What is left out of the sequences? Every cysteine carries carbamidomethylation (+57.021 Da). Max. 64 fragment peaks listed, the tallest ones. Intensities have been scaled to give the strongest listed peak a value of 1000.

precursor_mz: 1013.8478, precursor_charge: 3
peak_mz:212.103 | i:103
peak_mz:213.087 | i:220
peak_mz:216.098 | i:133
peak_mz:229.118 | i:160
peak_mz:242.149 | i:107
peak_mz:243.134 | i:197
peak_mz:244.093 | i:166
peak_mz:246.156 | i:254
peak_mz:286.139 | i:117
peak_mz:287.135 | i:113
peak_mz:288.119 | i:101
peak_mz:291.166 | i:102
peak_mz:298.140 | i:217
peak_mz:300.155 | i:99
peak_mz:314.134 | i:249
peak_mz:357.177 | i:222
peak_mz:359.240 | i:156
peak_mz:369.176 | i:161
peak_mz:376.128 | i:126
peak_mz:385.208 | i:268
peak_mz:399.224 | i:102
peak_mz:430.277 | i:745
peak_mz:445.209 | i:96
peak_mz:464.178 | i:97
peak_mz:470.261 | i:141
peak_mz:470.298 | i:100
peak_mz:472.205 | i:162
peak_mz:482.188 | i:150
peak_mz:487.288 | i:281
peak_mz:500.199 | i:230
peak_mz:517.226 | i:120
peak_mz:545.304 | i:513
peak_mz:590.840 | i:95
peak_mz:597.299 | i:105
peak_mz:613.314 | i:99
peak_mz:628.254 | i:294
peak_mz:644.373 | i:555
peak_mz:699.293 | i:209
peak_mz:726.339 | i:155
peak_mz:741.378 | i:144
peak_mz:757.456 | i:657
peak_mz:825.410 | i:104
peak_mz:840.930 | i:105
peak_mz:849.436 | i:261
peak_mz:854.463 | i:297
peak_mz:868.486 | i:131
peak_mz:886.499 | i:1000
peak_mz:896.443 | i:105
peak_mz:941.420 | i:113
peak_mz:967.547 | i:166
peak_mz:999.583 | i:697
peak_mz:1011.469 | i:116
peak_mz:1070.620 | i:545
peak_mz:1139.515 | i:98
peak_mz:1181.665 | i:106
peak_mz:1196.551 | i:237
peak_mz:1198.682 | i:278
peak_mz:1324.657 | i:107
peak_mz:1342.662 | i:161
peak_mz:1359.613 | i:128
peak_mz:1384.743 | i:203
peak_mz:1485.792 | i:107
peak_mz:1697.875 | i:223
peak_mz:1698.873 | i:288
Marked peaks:
246.156,y(2) +AR
359.240,y(3) +L
430.277,y(4) +A
545.304,y(5) +D
644.373,y(6) +V
757.456,y(7) +I
886.499,y(8) +E
999.583,y(9) +L
1070.620,y(10) +A
1198.682,y(11) +Q
1384.743,y(13) +GE
1485.792,y(14) +T
1697.875,y(16) +PD
849.436,y(16)++
385.208,b(4)
613.314,b(6) +ID
741.378,b(7) +Q
854.463,b(8) +L
967.547,b(9) +L
1342.662,b(12) +CSQ
868.486,y(8)-H2O
590.840,y(11)-H2O++
840.930,y(16)-NH3++
1324.657,b(12)-H2O
213.087,internal PD
216.098,internal SQ
229.118,internal DI
242.149,internal QL
243.134,internal LE
244.093,internal DQ
286.139,internal VDA
288.119,internal TGE
300.155,internal DAL
314.134,internal PDT
357.177,internal IDQ
376.128,internal CSQ
399.224,internal IVDA
470.261,internal IDQL
472.205,internal DIDQ
500.199,internal PDTGE
628.254,internal PDTGEQ
1698.873,y(16) iso1
Hits:
1. LGVDIDQLLCSQPDTGEQALEIVDALAR: 99%
Modified residues: only the fixed ones; Chemical formula: C129H215N35O47S; Explained intensity: 78%; Protein match: Protein RecA (recA, B6ENH8); Protein's organism: Aliivibrio salmonicida; Precursor neutral mass: 3038.522 Da

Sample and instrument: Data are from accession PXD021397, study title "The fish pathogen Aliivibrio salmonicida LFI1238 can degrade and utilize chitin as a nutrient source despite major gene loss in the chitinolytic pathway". Sampled organism(s): Aliivibrio salmonicida LFI1238. Sample conditions: strain: LFI1238; medium: minimal medium with 1% beta-chitin as sole carbon source; time: mid-exponential phase. The peptides result from digestion with trypsin. Which instrument and fragmentation? Q Exactive and HCD.